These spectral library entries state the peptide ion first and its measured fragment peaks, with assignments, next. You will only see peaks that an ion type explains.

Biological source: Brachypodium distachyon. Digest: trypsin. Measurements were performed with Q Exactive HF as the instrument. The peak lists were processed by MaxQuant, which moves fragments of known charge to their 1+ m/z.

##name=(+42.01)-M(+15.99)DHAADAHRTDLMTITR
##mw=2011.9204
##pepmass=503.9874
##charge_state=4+
Peak m/z	abundance [%]	Ion
110.072	23	Imm-H
158.093	7	y_1-NH3
175.119	40	y_1
190.053	12	b_1
259.140	13	y_2-NH3
276.167	43	y_2
324.131	4	internal DHA
378.141	7	b_3-CH4SO
389.251	47	y_3
395.168	4	internal DHAA
414.142	3	a_3
442.142	10	b_3
490.298	100	y_4
513.175	6	b_4
545.285	6	y_9-NH3++
584.216	4	b_5
603.328	3	y_5-H2O
621.336	9	y_5
622.337	10	y_10++
635.241	6	b_6-CH4SO
696.804	6	b_12++
699.245	6	b_6
734.429	4	y_6
786.407	5	y_14++
1215.514	14	b_11-CH4SO
1279.512	34	b_11
Match confidence: 99%

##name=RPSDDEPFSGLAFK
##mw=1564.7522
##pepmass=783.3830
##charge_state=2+
Peak m/z	abundance [%]	Ion
120.081	73	Imm-F
129.102	94	y_1-H2O
130.086	34	y_1-NH3
147.113	84	y_1
191.118	4	internal AF-CO
219.113	5	internal AF
254.160	10	b_2
276.171	11	y_2-H2O
294.181	100	y_2
365.219	42	y_3
456.220	32	b_4
478.300	8	y_4
535.324	11	y_5
535.733	14	b_10-H2O++
544.737	6	b_10++
571.247	45	b_5
601.275	7	b_11++
622.354	9	y_6
700.291	39	b_6
774.381	7	precursor-H2O++
866.475	11	y_8
944.414	11	b_8
1088.461	78	b_10
1110.558	4	y_10
1173.559	15	a_11
1201.552	33	b_11
1244.587	19	a_12
1272.582	76	b_12
1391.662	18	y_13-H2O
1419.646	27	b_13
Match confidence: 99%